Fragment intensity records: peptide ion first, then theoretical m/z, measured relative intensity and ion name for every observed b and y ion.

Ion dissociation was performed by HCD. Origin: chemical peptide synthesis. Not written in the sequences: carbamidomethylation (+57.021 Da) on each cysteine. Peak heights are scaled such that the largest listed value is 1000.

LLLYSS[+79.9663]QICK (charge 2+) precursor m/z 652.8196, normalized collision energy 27
147.113 = 150 = y1
227.175 = 1000 = b2
307.143 = 180 = y2
340.259 = 250 = b3
420.228 = 60 = y3
483.194 = 50 = y7^2
503.323 = 30 = b4
539.736 = 270 = y8^2
548.286 = 60 = y4
596.278 = 70 = y9^2
715.284 = 60 = y5
802.316 = 250 = y6
965.380 = 550 = y7
998.496 = 30 = b8
1078.464 = 650 = y8
1191.548 = 40 = y9

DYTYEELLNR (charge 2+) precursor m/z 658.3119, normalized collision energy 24
175.119 = 70 = y1
279.098 = 630 = b2
289.162 = 320 = y2
380.145 = 520 = b3
402.246 = 330 = y3
468.743 = 90 = y7^2
515.330 = 290 = y4
519.267 = 270 = y8^2
543.209 = 40 = b4
600.798 = 30 = y9^2
644.373 = 580 = y5
672.251 = 60 = b5
773.415 = 1000 = y6
801.294 = 70 = b6
914.378 = 70 = b7
936.479 = 930 = y7
1027.462 = 30 = b8
1037.526 = 790 = y8

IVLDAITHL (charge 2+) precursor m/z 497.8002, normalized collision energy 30
213.160 = 680 = b2
269.161 = 430 = y2
326.244 = 10 = b3
370.208 = 360 = y3
391.724 = 20 = y7^2
441.258 = 10 = y8^2
483.293 = 70 = y4
512.308 = 10 = b5
554.330 = 220 = y5
669.357 = 360 = y6
782.441 = 1000 = y7
863.499 = 20 = b8
881.509 = 170 = y8

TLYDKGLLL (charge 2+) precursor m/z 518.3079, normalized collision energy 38
132.102 = 672 = y1
215.139 = 1000 = b2
245.186 = 343 = y2
378.202 = 45 = b3
396.219 = 90 = b7^2
415.292 = 15 = y4
493.229 = 75 = b4
543.386 = 463 = y5
621.324 = 75 = b5
658.413 = 269 = y6
678.346 = 343 = b6
791.430 = 254 = b7
821.477 = 567 = y7
904.514 = 15 = b8
934.561 = 30 = y8

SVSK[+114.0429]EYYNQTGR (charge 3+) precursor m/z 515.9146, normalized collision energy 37
175.119 = 180 = y1
187.108 = 400 = b2
232.140 = 270 = y2
333.188 = 430 = y3
461.247 = 420 = y4
575.290 = 810 = y5
738.353 = 520 = y6
901.416 = 640 = y7
1030.459 = 1000 = y8

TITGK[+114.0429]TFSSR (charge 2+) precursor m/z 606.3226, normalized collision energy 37
175.119 = 60 = y1
215.139 = 200 = b2
262.151 = 30 = y2
316.187 = 30 = b3
349.183 = 90 = y3
420.222 = 60 = y6^2
448.733 = 20 = y7^2
496.251 = 160 = y4
499.257 = 50 = y8^2
597.299 = 450 = y5
839.437 = 110 = y6
896.458 = 400 = y7
997.506 = 1000 = y8
1110.590 = 10 = y9

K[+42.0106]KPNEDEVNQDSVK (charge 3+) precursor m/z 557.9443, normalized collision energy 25
147.113 = 60 = y1
246.181 = 20 = y2
288.653 = 10 = y5^2
299.208 = 160 = b2
320.177 = 70 = b5^2
333.213 = 40 = y3
345.674 = 90 = y6^2
377.690 = 200 = b6^2
395.209 = 140 = y7^2
442.211 = 280 = b7^2
448.240 = 100 = y4
459.730 = 60 = y8^2
491.746 = 90 = b8^2
510.303 = 100 = b4
517.243 = 10 = y9^2
548.767 = 20 = b9^2
576.299 = 150 = y5
612.796 = 30 = b10^2
639.346 = 130 = b5
670.310 = 20 = b11^2
687.313 = 50 = y12^2
690.342 = 1000 = y6
713.826 = 20 = b12^2
754.373 = 190 = b6
789.410 = 360 = y7
883.416 = 590 = b7
918.453 = 130 = y8
982.484 = 90 = b8
1033.480 = 60 = y9
1096.527 = 10 = b9

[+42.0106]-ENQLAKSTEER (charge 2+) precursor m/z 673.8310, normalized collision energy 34
175.119 = 270 = y1
286.103 = 300 = b2
304.162 = 460 = y2
375.193 = 40 = y6^2
410.712 = 40 = y7^2
414.162 = 600 = b3
433.204 = 50 = y3
467.254 = 80 = y8^2
527.246 = 240 = b4
531.283 = 70 = y9^2
534.252 = 140 = y4
588.304 = 260 = y10^2
598.283 = 50 = b5
621.284 = 740 = y5
749.379 = 540 = y6
813.410 = 20 = b7
820.416 = 1000 = y7
933.500 = 440 = y8
1043.500 = 20 = b9
1061.559 = 60 = y9
1175.601 = 30 = y10

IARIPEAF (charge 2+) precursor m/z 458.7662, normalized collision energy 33
166.086 = 830 = y1
185.128 = 30 = b2
227.660 = 10 = b4^2
237.123 = 180 = y2
276.187 = 80 = b5^2
340.708 = 60 = b6^2
341.230 = 240 = b3
454.314 = 210 = b4
463.219 = 40 = y4
551.366 = 20 = b5
680.409 = 1000 = b6
732.404 = 80 = y6
751.446 = 370 = b7
803.441 = 180 = y7

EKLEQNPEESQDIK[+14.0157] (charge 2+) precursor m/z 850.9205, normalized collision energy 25
258.145 = 80 = b2
274.213 = 990 = y2
371.229 = 250 = b3
500.271 = 100 = b4
604.330 = 90 = y5
628.330 = 130 = b5
733.373 = 210 = y6
742.373 = 290 = b6
786.399 = 100 = y13^2
959.468 = 1000 = y8
1073.511 = 460 = y9
1184.543 = 130 = b10
1201.570 = 250 = y10
1330.612 = 310 = y11
1427.629 = 650 = b12
1443.696 = 260 = y12

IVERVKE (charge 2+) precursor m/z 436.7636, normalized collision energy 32
148.060 = 110 = y1
213.160 = 130 = b2
276.155 = 50 = y2
380.222 = 90 = y6^2
498.303 = 60 = b4
531.325 = 150 = y4
597.372 = 30 = b5
660.367 = 980 = y5
725.467 = 130 = b6
759.436 = 1000 = y6